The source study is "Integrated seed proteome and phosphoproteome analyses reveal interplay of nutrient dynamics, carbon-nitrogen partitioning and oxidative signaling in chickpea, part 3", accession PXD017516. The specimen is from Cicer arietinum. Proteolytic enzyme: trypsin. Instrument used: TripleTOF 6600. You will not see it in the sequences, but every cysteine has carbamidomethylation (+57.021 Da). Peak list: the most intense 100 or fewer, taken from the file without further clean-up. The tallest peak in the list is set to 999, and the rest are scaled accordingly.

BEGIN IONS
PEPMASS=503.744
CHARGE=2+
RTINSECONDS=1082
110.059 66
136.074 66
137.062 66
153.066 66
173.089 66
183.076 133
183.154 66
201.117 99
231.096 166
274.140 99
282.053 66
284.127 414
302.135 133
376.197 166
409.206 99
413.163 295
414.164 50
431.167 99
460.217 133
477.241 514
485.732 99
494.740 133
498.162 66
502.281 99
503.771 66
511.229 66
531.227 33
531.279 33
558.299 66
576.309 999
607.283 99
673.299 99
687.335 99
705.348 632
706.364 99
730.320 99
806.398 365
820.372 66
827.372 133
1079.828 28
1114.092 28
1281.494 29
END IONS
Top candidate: VSDELSSNR
How sure: strong, 95%
Matched intensity: 50%
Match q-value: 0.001
Residues whose order the peaks leave open: V1-S2, L5-S6, S7-R9
Annotated peaks:
a3 274.140
b3-H2O 284.127
b3 302.135
y3 376.197
b4-H2O 413.163
b4-H2O isotope 414.164
precursor-H2O(2+) 494.740
y5-H2O 558.299
y5 576.309
y6-H2O 687.335
y6 705.348
y7 820.372